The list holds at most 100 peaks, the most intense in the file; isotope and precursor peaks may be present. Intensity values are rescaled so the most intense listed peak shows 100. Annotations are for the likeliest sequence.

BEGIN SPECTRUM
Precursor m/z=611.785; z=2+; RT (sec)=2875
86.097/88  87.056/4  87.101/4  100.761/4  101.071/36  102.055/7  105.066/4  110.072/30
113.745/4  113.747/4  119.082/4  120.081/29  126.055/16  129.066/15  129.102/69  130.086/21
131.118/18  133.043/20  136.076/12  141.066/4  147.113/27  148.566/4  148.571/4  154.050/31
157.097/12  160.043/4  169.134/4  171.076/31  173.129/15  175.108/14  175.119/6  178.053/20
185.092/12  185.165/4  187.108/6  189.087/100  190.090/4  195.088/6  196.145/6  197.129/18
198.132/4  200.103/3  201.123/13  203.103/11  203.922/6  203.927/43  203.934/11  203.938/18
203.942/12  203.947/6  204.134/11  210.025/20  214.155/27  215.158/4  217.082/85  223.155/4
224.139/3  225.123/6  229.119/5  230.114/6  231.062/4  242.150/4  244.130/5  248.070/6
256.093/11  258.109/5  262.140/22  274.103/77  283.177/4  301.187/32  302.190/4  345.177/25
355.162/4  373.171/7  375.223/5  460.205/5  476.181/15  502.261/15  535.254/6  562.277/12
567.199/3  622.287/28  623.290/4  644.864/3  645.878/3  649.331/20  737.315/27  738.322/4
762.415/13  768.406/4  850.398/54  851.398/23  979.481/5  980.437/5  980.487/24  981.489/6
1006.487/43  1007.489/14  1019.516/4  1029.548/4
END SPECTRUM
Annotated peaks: y1 +K (147.113), y2 +D (262.140), y3 +I (375.223), y4 +C[+57.0215] (535.254), y5 +S (622.287), y6 +D (737.315), y7 +L (850.398), y9 +GV (1006.487), b2 +SE (217.082), b3 +G (274.103), b4 +V (373.171), y1-H2O (129.102), y1-NH3 (130.086), y2-H2O (244.130), b3-H2O (256.093), b4-H2O (355.162), a2 (189.087), a4 (345.177), int. LDSC[+57.0215] (476.181), imm(L/I) (86.097), imm(E) (102.055), imm(C(cam)) (133.043), imm(L/I)+i (87.101), a2+i (190.090), y5+i (623.290), y6+i (738.322), y7+i (851.398), y9+i (1007.489)
Peptide: SEGVLDSC[+57.0215]IDK
Estimated confidence: high
Other candidates: none
Calculated mass: 1221.5547 Da | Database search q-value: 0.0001

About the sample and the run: The proteins underwent trypsin digestion. Spectrometer: Q Exactive.